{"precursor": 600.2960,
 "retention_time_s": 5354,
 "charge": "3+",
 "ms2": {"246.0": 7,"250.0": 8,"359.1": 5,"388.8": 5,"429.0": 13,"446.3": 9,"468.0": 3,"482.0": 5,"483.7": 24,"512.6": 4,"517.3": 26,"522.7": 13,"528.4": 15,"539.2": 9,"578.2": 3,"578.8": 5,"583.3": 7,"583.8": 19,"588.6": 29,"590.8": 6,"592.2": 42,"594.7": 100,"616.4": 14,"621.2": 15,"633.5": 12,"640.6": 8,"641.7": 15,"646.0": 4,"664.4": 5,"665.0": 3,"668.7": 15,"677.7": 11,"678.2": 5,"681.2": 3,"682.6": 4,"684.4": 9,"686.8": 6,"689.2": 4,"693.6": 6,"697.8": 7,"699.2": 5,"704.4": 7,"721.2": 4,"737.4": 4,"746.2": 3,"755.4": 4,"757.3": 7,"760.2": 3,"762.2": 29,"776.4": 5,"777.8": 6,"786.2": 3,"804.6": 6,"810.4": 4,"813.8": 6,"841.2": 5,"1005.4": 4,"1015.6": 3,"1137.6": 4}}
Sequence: FKFDGC[Carbamidomethyl]PNGC[Carbamidomethyl]VASIAR
Estimated confidence: 99%
Chemical formula: C77H119N23O23S2 | Calculated monoisotopic mass: 1797.8291 Da | Precursor mass error: +20.6 ppm | Bond coverage: 9 of 15 | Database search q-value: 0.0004 | Source protein: Sulfite reductase, dissimilatory-type alpha subunit (dsmv_2205, S7TVX7) | Location: 216-231 | Residues whose order the peaks leave open: F1-K2, F3-C6, P7-N8, A15-R16
Annotated peaks:
  246.0 y2
  359.1 y3
  446.3 y4
  483.7 b8 2+
  517.3 y5
  522.7 y10 2+
  592.2 b10 2+
  594.7 parent-H2O 3+
  616.4 y6
  641.7 b11 2+
  668.7 b12-NH3 2+ or b12-H2O 2+
  677.7 b12 2+
  755.4 b6
  762.2 y14 2+
  776.4 y7
  1005.4 b9-H2O

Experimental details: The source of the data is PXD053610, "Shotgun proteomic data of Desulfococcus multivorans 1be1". This sample is of Desulfococcus multivorans DSM 2059 origin. Recorded for this sample: strain: 1be1 (DSM 2059); material: cells; extract: whole-cell lysate, tryptic digest (soluble proteins, shotgun). Protein cleavage by trypsin. Instrument = Bruker Daltonics amaZon series. Fragment masses are of low resolution, good to about 0.5 m/z.